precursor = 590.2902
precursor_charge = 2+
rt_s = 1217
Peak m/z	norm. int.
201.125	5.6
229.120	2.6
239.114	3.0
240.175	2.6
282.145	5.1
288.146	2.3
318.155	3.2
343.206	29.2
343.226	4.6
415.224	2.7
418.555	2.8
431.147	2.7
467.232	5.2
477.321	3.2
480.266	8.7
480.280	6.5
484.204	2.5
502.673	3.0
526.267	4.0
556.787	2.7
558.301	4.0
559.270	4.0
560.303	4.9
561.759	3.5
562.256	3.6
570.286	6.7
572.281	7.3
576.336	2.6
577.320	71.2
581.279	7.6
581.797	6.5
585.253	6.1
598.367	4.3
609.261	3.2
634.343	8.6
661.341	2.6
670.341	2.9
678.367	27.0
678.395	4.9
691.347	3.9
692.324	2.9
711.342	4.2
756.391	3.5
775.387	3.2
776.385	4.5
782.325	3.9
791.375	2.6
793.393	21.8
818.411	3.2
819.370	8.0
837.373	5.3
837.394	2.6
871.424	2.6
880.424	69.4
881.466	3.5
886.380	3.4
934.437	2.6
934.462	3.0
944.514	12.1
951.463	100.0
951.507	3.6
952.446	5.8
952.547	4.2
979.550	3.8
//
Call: EVASDTPHPAR [confident]
Mods: none | Chemical formula: C49H78N16O18 | Error: -1.8 ppm | Bonds covered: 7 of 10 | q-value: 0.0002 | Source protein: Beta-galactosidase (lacZ, Q8X685) | Neutral mass: 1178.566 Da | Cleavage: one end was not made by the enzyme
Fragment ions:
343.206 → y3
480.266 → y4
577.320 → y5
678.367 → y6
793.393 → y7
880.424 → y8
951.463 → y9
229.120 → b2
837.373 → b8
661.341 → y6-17
775.387 → y7-18
467.232 → y9-18(2+)
282.145 → b3-18
484.204 → b5-18
585.253 → b6-18
819.370 → b8-18
201.125 → a2
581.279 → p-18(2+)

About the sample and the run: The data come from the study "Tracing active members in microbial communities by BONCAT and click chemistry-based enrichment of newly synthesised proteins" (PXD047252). Organisms in this study: Saccharomyces cerevisiae and Escherichia coli str. K-12 substr. W3110. Peptides were generated by digestion with trypsin. The spectra were recorded on Bruker Daltonics timsTOF series.